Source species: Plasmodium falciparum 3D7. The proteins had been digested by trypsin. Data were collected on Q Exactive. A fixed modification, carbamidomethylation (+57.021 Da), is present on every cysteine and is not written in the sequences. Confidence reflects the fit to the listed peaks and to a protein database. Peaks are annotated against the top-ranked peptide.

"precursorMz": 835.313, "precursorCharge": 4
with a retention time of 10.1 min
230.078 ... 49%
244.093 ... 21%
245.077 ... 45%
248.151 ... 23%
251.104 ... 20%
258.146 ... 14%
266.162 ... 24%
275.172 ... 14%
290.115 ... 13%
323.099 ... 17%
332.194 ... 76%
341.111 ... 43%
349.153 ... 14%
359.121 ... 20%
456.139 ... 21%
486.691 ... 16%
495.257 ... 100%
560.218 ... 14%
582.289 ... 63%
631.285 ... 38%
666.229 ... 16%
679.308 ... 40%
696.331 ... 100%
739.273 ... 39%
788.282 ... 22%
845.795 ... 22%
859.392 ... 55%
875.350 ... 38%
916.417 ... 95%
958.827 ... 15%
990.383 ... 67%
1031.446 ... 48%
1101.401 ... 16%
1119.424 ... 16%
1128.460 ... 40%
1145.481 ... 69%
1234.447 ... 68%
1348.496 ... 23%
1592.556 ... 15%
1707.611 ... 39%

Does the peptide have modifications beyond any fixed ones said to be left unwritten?
No, there is none to report.

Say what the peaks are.
  275.172 y2 +QK
  332.194 y3 +G
  495.257 y4 +Y
  582.289 y5 +S
  696.331 y6 +N
  859.392 y7 +Y
  916.417 y8 +G
  1031.446 y9 +D
  1145.481 y10 +N
  266.162 b2 +HK
  631.285 b5 +YSD
  875.350 b7 +ED
  990.383 b8 +D
  1119.424 b9 +E
  560.218 b9++
  1234.447 b10 +D
  1348.496 b11 +N
  739.273 b12++ +E
  1592.556 b13 +D
  258.146 y2-NH3
  679.308 y6-NH3
  1128.460 y10-NH3
  248.151 b2-H2O
  486.691 b8-H2O++
  230.078 internal DN
  244.093 internal NE
  245.077 internal DE
  251.104 internal YS
  341.111 internal EDN-H2O
  349.153 internal YGQ
  359.121 internal EDN

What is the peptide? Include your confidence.
HKYSDEDDEDNEDNEDNENDGYNSYGQK
ID confidence: 0.99

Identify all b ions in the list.
b2, b5, b7, b8, b9, b10, b11, b12 and b13.

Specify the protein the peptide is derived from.
Surface-related antigen SRA (PF3D7_1431400, Q8ILF1), residues 518 to 545.